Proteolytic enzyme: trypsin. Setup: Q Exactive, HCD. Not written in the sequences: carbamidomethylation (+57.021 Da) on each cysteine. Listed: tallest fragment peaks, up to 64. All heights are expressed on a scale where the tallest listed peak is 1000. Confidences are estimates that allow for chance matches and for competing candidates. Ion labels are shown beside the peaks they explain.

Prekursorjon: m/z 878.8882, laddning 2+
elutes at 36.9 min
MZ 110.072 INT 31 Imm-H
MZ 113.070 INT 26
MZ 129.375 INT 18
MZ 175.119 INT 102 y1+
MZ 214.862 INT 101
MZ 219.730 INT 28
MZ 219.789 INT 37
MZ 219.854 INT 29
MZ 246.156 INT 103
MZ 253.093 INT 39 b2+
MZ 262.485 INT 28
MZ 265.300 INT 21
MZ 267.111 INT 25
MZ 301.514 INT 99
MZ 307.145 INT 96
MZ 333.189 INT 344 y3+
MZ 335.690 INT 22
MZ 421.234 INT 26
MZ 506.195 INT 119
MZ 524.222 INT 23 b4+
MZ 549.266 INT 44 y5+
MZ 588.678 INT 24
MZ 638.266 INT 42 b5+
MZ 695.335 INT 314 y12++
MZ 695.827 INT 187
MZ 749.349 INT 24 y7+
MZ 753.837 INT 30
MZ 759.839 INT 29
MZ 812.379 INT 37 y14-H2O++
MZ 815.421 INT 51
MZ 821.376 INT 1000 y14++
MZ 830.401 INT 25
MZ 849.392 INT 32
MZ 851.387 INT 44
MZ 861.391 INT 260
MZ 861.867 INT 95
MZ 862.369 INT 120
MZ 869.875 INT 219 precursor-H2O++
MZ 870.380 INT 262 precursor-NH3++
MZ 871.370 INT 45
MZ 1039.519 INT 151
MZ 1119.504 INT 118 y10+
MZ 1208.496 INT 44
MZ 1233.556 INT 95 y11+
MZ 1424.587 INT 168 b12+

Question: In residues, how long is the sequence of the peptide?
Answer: The peptide has 15 residues.

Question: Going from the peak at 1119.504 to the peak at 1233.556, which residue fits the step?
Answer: Observed 114.052, residue mass 114.043, matched to asparagine (N).

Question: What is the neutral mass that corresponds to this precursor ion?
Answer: 1755.762 Da, obtained as 2 × (m/z − 1.00728).

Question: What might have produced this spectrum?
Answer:
  DHDRNPCIAETDASR (high, 99%)

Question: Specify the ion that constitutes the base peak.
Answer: m/z: 821.376 | Ion: y14++ | Description: the last 14 residues (HDRNPCIAETDASR), charge 2+